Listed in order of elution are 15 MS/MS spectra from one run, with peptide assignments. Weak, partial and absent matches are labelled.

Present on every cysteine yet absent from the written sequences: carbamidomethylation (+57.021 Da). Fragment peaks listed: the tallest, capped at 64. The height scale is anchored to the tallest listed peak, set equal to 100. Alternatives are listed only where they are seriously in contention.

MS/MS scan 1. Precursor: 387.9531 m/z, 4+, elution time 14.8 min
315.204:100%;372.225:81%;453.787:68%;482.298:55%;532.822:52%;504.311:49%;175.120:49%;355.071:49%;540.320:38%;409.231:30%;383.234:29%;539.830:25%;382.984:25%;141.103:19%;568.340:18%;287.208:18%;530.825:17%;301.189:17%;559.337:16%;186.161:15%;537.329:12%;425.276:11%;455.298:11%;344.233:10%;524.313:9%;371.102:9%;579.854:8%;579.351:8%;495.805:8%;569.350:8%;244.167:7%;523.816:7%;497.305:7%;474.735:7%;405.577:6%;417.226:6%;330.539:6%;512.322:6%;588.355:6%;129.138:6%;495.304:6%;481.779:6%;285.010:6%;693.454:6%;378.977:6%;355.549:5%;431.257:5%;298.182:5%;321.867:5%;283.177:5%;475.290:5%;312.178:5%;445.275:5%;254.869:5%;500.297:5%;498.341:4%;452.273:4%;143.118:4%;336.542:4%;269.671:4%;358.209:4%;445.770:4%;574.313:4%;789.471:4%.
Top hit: no confident match
Measured neutral mass: 1547.783 Da

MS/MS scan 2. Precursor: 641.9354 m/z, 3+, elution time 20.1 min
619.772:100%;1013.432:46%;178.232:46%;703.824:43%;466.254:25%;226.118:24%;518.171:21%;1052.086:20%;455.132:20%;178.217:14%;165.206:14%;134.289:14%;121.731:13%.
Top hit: ECNNPAPQN[Deamidated]GGASCPGHR
P(correct): 55%
Not ruled out: another sequence or form, 45%
Measured neutral mass: 1922.784 Da
Fragment assignments: y_4 466.25, b_4 518.17, y_12^2 619.77, y_14^2 703.82, y_10 1013.43

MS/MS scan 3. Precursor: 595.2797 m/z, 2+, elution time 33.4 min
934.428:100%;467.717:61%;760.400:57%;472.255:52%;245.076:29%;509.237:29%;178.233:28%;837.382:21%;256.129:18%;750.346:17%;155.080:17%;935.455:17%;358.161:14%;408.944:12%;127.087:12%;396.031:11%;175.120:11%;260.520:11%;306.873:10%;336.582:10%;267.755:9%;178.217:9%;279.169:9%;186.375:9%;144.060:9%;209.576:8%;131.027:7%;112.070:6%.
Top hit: GPTPSYDPAER
P(correct): 99%
Not ruled out: -
Molecular formula: C51H76N14O19; Measured neutral mass: 1188.545 Da
Fragment assignments: a_2 127.09, b_2 155.08, y_1 175.12, b_3 256.13, y_8^2 467.72, y_4 472.26, y_9-H2O^2 509.24, y_6 750.35, y_7 837.38, y_8 934.43

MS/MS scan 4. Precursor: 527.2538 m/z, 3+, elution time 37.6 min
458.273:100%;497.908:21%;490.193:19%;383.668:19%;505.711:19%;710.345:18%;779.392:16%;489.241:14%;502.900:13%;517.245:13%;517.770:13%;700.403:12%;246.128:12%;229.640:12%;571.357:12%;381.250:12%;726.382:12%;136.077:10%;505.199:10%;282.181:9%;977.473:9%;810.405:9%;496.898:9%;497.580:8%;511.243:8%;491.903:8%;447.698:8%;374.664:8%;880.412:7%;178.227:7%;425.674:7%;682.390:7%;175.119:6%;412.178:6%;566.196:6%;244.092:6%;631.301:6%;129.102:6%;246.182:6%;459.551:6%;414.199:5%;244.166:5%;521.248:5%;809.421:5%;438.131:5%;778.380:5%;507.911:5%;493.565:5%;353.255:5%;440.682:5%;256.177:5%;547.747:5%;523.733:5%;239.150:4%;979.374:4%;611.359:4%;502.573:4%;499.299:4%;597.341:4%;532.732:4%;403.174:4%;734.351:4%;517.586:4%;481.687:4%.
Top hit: VREQSVQEIPVSR and an iron(III) ion in place of three protons (+52.911 Da), position not fixed by the fragments
P(correct): 90%
Not ruled out: -
Measured neutral mass: 1578.740 Da
Fragment assignments: y_1 175.12, y_4^2 229.64, b_2-NH3 239.15, b_2 256.18, b_3 438.13, b_7^2 440.68, y_4 458.27, b_8^2 505.20, precursor-H2O^3 521.25, b_4 566.20, y_5 571.36, y_6-H2O 682.39, y_6 700.40

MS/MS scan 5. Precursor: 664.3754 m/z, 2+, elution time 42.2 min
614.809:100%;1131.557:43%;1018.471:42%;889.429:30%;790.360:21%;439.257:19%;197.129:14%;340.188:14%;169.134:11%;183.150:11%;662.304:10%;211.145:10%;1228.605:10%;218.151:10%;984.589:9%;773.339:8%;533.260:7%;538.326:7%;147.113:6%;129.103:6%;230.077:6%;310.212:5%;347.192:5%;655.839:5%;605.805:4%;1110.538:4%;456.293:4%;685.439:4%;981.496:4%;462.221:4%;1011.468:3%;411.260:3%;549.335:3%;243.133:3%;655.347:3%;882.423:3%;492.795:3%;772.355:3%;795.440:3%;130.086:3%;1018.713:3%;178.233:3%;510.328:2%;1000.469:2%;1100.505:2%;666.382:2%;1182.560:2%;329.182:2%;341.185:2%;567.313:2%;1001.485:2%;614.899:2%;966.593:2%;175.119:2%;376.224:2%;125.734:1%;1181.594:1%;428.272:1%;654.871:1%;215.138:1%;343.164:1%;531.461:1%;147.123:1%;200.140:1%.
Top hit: VPLKVQEADEAK with an M+1 precursor
P(correct): 90%
Not ruled out: -
Molecular formula: C58H99N15O20; Measured neutral mass: 1326.736 Da (M+1 peak)
Fragment assignments: y_1-H2O 129.10, y_1-NH3 130.09, y_1 147.11, a_2 169.13, b_2 197.13, y_2-H2O 200.14, y_2 218.15, b_3 310.21, y_3-H2O 329.18, y_3 347.19, y_4 462.22, y_5 533.26, y_6 662.30, y_7-H2O 772.36, y_7-NH3 773.34, y_7 790.36, y_8 889.43

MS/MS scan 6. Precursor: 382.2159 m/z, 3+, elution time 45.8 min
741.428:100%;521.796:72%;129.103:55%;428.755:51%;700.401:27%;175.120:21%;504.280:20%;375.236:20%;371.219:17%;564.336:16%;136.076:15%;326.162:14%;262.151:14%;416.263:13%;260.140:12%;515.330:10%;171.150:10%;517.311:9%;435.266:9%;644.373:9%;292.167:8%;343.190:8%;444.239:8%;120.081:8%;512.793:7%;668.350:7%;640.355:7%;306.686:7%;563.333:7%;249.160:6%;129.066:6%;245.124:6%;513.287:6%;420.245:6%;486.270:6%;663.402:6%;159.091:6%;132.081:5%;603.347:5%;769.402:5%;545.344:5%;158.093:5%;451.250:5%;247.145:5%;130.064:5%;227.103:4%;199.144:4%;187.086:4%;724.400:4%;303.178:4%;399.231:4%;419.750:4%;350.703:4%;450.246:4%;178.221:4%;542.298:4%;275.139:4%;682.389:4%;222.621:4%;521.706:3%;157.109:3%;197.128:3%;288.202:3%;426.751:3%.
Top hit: TWRPVEISR with an M+1 precursor
P(correct): 99%
Not ruled out: -
Molecular formula: C51H82N16O14; Measured neutral mass: 1143.626 Da (M+1 peak)
Fragment assignments: y_1-H2O 157.11, y_1-NH3 158.09, W immonium 159.09, y_1 175.12, internal-PV 197.13, b_3^2 222.62, y_2-NH3 245.12, a_2 260.14, y_2 262.15, internal-WR 343.19, y_6^2 350.70, y_3 375.24, y_7-H2O^2 419.75, y_7-NH3^2 420.25, y_7^2 428.76, b_3 444.24, y_4-H2O 486.27, y_4 504.28, y_8-H2O^2 512.79, y_8-NH3^2 513.29, y_8^2 521.80, y_5 603.35, b_5 640.36, y_6-H2O 682.39, y_6 700.40, b_6 769.40

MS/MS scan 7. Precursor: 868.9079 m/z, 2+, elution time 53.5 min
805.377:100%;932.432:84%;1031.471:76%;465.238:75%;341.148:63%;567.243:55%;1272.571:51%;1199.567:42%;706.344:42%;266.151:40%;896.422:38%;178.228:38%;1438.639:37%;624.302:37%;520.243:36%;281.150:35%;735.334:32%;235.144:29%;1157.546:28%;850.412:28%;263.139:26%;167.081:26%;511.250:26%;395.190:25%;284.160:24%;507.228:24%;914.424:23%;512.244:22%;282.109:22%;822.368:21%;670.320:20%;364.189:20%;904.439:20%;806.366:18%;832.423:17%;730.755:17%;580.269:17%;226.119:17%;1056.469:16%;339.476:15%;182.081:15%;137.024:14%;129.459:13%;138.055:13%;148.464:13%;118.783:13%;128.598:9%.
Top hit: YVTSSPAPEPQDPSVY
P(correct): 99%
Not ruled out: -
Molecular formula: C78H113N17O28; Measured neutral mass: 1735.801 Da
Fragment assignments: y_1 182.08, internal-PQ 226.12, a_2 235.14, b_2 263.14, internal-PAP 266.15, y_2 281.15, internal-PSV 284.16, internal-PQD 341.15, b_3 364.19, y_4 465.24, b_5-H2O 520.24, internal-PEPQD 567.24, y_5 580.27, internal-PQDPSV 624.30, b_7 706.34, y_7 805.38, a_9 904.44, b_9-H2O 914.42, b_9 932.43, y_9 1031.47, b_11 1157.55, y_11 1199.57, b_12 1272.57, b_14-H2O 1438.64

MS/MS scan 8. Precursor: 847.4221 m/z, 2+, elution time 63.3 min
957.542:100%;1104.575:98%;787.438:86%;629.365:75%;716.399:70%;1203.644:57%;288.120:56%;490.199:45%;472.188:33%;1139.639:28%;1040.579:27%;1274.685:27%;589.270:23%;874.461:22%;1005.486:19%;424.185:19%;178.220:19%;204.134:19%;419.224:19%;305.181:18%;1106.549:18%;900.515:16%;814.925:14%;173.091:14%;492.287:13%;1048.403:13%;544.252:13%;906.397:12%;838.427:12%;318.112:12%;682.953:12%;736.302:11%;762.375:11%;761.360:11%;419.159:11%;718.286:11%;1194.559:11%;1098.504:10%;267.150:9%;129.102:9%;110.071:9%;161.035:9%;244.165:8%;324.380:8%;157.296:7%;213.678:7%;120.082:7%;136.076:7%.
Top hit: TADMAVM[Oxidation]GLASPLNTGK with an M+1 precursor
P(correct): 99%
Not ruled out: -
Molecular formula: C70H121N19O25S2; Measured neutral mass: 1692.830 Da (M+1 peak)
Fragment assignments: y_1-H2O 129.10, b_2 173.09, y_2 204.13, b_3 288.12, y_3 305.18, internal-ADM 318.11, b_4 419.16, y_4 419.22, b_5-H2O 472.19, b_5 490.20, b_6 589.27, y_6 629.37, y_7 716.40, b_7-H2O 718.29, b_7 736.30, y_8 787.44, precursor-CH4SO^2 814.93, y_9 900.52, b_9 906.40, y_10 957.54, y_11-CH4SO 1040.58, y_11 1104.58, y_12-CH4SO 1139.64, y_12 1203.64, y_13 1274.69

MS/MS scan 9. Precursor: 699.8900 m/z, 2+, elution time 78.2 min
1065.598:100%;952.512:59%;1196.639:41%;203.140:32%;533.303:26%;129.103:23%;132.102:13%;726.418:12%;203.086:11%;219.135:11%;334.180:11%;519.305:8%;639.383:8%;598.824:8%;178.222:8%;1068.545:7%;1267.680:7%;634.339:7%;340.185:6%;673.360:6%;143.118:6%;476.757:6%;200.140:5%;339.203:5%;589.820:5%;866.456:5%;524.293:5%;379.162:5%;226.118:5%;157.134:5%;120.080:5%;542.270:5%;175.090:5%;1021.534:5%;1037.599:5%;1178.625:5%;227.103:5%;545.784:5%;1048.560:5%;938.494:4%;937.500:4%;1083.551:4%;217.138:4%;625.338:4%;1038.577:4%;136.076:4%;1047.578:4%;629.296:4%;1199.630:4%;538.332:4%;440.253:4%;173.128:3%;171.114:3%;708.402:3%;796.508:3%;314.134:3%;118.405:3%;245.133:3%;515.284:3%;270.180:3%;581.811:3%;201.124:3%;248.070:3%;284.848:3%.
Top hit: KAPQLTSPELMAL
P(correct): 99%
Not ruled out: -
Molecular formula: C62H107N15O19S; Measured neutral mass: 1397.765 Da
Fragment assignments: y_1 132.10, internal-MA-CO 175.09, b_2 200.14, internal-MA 203.09, y_2 203.14, internal-LM-CO 217.14, internal-PQ 226.12, internal-PE 227.10, internal-LM 245.13, internal-SPE 314.13, y_3 334.18, internal-PQL 339.20, internal-PEL 340.19, internal-PQLT 440.25, b_9^2 476.76, b_10-H2O^2 524.29, b_10^2 533.30, b_5 538.33, b_11-H2O^2 589.82, b_11^2 598.82, b_12-H2O^2 625.34, b_12^2 634.34, b_6 639.38, y_6 673.36, b_7-H2O 708.40, b_7 726.42, b_9 952.51, a_10 1037.60, b_10-H2O 1047.58, b_10-NH3 1048.56, b_10 1065.60, b_11-H2O 1178.63, b_11 1196.64, y_11 1199.63, b_12 1267.68

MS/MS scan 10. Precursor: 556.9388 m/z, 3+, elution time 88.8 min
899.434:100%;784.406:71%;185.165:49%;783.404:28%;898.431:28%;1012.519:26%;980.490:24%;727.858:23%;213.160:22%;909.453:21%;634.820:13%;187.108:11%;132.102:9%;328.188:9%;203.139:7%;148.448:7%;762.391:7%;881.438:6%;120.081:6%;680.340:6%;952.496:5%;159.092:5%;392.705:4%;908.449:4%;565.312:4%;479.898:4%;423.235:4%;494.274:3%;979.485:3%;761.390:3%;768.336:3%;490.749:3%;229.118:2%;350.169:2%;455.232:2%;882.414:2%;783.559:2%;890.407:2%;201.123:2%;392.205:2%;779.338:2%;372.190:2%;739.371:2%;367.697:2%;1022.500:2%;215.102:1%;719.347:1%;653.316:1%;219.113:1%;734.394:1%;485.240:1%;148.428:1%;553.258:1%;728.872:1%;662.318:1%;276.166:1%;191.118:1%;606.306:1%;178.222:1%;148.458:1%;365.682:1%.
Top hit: DVWGIEGPIDAAFTR and a sodium ion in place of a proton (+21.982 Da), position not fixed by the fragments
P(correct): 40%
Not ruled out: another sequence or form, 60%
Measured neutral mass: 1667.795 Da
Fragment assignments: F immonium 120.08, W immonium 159.09, a_2 187.11, b_2 215.10, y_2 276.17, y_3 423.24, y_4 494.27, y_5 565.31, y_11^2 606.31, y_12^2 634.82, y_6-H2O 662.32, y_6 680.34, y_13-NH3^2 719.35, y_13^2 727.86, b_7 779.34

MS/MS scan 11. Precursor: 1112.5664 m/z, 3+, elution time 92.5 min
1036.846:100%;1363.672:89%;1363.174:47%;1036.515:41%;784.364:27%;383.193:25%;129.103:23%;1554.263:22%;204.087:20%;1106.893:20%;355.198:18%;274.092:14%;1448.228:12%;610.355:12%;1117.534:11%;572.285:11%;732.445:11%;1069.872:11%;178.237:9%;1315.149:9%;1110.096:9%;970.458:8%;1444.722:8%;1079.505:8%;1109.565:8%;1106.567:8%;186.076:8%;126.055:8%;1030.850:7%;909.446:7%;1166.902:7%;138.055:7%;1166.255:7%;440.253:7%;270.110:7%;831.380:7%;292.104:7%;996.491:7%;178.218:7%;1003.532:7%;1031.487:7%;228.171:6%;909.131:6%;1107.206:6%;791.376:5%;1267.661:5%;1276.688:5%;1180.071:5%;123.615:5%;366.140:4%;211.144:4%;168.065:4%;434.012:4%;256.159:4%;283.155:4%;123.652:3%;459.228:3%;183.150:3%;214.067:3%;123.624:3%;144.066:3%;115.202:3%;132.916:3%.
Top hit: KVPDGLPSALEQLYLEHNNVFSVPDSYFR with an M+1 precursor
P(correct): 90%
Not ruled out: -
Molecular formula: C153H228N38O46; Measured neutral mass: 3334.677 Da (M+1 peak)
Fragment assignments: b_2-NH3 211.14, b_2 228.17, internal-PDG 270.11, internal-GLPS 355.20, internal-PDGL 383.19, b_4 440.25, y_4 572.29, b_6 610.36, y_6 784.36, y_13^2 791.38, y_8 970.46, y_27^3 1036.52, y_27^3 13C 1036.85, precursor-NH3^3 1106.57, precursor-NH3^3 13C 1106.89, b_20^2 1109.57, y_9 1117.53, b_23-NH3^2 1267.66, y_23^2 1363.17, y_23^2 13C 1363.67, y_25^2 1448.23, y_27^2 1554.26

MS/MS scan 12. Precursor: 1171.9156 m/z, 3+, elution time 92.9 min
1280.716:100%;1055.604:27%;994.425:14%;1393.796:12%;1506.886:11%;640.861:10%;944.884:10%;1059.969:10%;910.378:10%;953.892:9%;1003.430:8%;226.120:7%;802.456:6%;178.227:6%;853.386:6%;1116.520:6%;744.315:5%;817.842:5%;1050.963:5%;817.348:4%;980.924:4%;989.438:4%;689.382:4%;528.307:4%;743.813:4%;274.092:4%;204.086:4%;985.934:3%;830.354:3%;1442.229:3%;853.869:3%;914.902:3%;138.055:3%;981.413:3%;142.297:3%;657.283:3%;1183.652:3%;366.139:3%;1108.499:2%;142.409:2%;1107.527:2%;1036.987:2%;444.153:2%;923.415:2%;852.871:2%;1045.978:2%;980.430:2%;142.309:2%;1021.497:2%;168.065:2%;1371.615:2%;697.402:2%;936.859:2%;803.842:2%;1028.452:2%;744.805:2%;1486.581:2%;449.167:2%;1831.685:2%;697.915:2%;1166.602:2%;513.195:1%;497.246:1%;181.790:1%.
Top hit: CPDAGRPVCTADADFADSVLLPQPGVLGGWTLR with an M+2 precursor
P(correct): 90%
Not ruled out: -
Molecular formula: C153H239N43O48S2; Measured neutral mass: 3512.725 Da (M+2 peak)
Fragment assignments: internal-PQ 226.12, b_4 444.15, internal-DADF 449.17, internal-PDAGR 497.25, y_10^2 528.31, y_12^2 640.86, b_6 657.28, y_6 689.38, y_13^2 697.40, b_14^2 743.81, b_14^2 13C 744.32, y_7 802.46, b_15^2 817.35, b_15^2 13C 817.84, b_16^2 852.87, b_8 853.39, b_17^2 910.38, b_18-H2O^2 944.88, b_18^2 953.89, b_19-H2O^2 994.43, b_19^2 1003.43, b_20-H2O^2 1050.96, y_10 1055.60, b_20^2 1059.97, b_21^2 1116.52, y_11 1183.65, y_12 1280.72, y_13 1393.80, b_14 1486.58, y_14 1506.89

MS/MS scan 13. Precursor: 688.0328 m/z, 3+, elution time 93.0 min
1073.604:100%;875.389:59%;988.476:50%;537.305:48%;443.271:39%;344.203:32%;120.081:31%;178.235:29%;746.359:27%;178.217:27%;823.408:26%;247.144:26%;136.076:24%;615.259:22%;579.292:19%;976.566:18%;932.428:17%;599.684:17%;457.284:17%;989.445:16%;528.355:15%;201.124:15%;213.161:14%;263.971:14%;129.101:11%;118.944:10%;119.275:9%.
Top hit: HGYTSSLELPDNILNFIK with an M+1 precursor
P(correct): 60%
Not ruled out: another sequence or form, 40%
Measured neutral mass: 2061.077 Da (M+1 peak)
Fragment assignments: F immonium 120.08, y_1-H2O 129.10, Y immonium 136.08, internal-SL 201.12, y_9^2 537.31, b_6-H2O 615.26, b_7 746.36, b_8 875.39, b_9 988.48, y_9 1073.60

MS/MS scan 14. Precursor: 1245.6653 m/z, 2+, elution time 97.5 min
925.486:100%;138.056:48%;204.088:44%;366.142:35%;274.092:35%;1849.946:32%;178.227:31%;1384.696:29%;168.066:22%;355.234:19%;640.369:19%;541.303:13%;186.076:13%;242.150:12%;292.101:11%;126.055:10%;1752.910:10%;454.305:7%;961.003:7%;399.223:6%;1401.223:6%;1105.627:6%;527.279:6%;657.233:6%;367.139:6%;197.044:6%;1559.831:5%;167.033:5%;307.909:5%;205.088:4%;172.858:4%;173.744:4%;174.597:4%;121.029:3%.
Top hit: LQLVDAPPASLPDLQDVEEALAGK with an M+1 precursor
P(correct): 90%
Not ruled out: -
Molecular formula: C110H181N27O38; Measured neutral mass: 2489.316 Da (M+1 peak)
Fragment assignments: b_2 242.15, b_3 355.23, internal-LVDA 399.22, b_4 454.31, b_6 640.37, y_18^2 925.49, y_19^2 961.00, b_11 1105.63, y_13 1384.70, y_17 1752.91, y_18 1849.95

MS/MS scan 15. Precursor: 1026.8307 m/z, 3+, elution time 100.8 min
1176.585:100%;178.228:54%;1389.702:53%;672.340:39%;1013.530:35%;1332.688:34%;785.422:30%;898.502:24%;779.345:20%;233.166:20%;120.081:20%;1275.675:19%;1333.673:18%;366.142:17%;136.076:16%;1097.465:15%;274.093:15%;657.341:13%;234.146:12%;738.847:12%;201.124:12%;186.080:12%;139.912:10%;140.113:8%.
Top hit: IFDDFGTHYFTSGSLGGVYDLLYQFSK with an M+1 precursor
P(correct): 90%
Not ruled out: -
Molecular formula: C146H201N31O43; Measured neutral mass: 3077.470 Da (M+1 peak)
Fragment assignments: F immonium 120.08, Y immonium 136.08, internal-SL 201.12, a_2 233.17, y_2 234.15, y_5 672.34, b_14-H2O^2 779.35, y_6 785.42, y_7 898.50, y_8 1013.53, y_9 1176.59, y_10 1275.68, y_11 1332.69, y_12 1389.70

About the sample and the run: Protease used: trypsin. MS instrument: Orbitrap Fusion Lumos | fragmentation: HCD.